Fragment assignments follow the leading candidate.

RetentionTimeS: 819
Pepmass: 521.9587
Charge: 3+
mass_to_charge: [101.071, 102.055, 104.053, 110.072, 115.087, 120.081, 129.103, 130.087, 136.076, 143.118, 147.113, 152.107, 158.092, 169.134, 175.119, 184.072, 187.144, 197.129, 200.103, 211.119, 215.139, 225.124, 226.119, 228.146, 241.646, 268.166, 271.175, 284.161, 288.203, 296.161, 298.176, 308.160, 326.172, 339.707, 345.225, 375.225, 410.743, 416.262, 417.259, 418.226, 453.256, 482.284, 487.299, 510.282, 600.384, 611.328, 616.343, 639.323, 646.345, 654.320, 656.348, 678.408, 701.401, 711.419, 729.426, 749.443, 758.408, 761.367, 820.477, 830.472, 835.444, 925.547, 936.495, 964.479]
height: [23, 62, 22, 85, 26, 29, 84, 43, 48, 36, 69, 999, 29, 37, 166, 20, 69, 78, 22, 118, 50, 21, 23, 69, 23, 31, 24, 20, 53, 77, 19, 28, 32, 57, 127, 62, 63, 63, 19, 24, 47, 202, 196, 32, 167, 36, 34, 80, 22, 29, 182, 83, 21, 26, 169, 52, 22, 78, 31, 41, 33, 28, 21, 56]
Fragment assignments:
y1: 175.12
y2: 288.20
y3: 416.26
y4: 487.30
y5: 600.38
y6: 729.43
y7: 925.55
b2: 228.15
b4: 453.26
b5: 510.28
b6: 639.32
b7: 835.44
b7^2: 418.23
b8: 964.48
y1-17: 158.09
y2-17: 271.18
y6-18: 711.42
y10-18^2: 611.33
b2-17: 211.12
a5: 482.28
a8: 936.50
imm. Q: 101.07
imm. E: 102.06
Match: ARPQGEK(+68.03)ELAQLR (firm, 99%)
Molecular formula: C67H114N22O21
Monoisotopic mass: 1562.8529 Da
Error: +0.9 ppm
Intensity explained: 37%
Backbone bonds with an ion: 10 of 12
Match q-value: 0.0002
Protein's organism: Escherichia coli
Measured neutral mass: 1562.854 Da
Order taken from the database: A1-R2, P3-Q4

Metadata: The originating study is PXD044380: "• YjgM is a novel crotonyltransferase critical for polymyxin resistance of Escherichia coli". The material is from Escherichia coli. The study asks whether lysine crotonylation occurs in Escherichia coli and how the crotonyltransferase YjgM affects polymyxin resistance through crotonylation of PmrA. Crotonylated peptides were enriched from whole-cell protein digests and analysed by LC-MS/MS. Only one wild-type run is deposited here. Recorded for this sample: material: whole-cell protein; genotype: wild type; extract: crotonyl-lysine peptide enrichment. Enzymatic digestion was performed using trypsin. How were the spectra acquired? On Q Exactive, using HCD.